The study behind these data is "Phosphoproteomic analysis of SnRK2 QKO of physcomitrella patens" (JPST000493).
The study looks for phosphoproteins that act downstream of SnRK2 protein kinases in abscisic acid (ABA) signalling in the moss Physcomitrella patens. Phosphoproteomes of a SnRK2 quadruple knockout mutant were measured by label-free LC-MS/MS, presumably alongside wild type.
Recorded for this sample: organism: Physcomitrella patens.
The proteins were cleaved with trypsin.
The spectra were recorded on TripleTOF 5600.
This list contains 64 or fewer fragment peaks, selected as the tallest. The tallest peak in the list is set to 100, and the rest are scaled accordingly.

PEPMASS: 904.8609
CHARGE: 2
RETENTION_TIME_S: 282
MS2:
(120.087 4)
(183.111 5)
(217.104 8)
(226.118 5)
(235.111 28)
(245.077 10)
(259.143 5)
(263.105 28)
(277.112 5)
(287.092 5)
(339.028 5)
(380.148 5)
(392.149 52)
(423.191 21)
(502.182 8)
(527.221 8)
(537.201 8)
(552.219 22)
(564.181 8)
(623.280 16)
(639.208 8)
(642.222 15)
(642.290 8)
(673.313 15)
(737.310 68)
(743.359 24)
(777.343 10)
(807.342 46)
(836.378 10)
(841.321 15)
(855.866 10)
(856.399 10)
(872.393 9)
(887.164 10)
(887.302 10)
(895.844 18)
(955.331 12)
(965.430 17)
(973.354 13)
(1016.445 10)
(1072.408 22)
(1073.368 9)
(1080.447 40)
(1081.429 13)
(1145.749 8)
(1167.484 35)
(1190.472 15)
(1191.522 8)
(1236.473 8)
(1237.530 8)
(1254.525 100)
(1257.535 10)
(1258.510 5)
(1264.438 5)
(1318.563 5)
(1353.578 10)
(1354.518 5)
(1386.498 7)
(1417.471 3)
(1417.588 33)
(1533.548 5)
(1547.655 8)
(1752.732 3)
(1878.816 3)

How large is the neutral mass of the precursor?
Using (m/z − 1.00728) × 2, the mass is 1807.707 Da.

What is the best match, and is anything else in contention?
DFEYSSDEVNAEM[Oxidation]EK
Conf.: secure, 99%

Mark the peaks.
235.11,a2
245.08,internal DE
263.11,b2
380.15,internal EYS
392.15,b3
423.19,y3
537.20,b4-H2O
623.28,y5
673.31,y6-CH4SO
737.31,y6
836.38,y7
895.84,precursor-H2O++
955.33,b8-H2O
965.43,y8
973.35,b8
1072.41,b9
1080.45,y9
1167.48,y10
1254.53,y11
1353.58,y12-CH4SO
1417.59,y12
1533.55,b13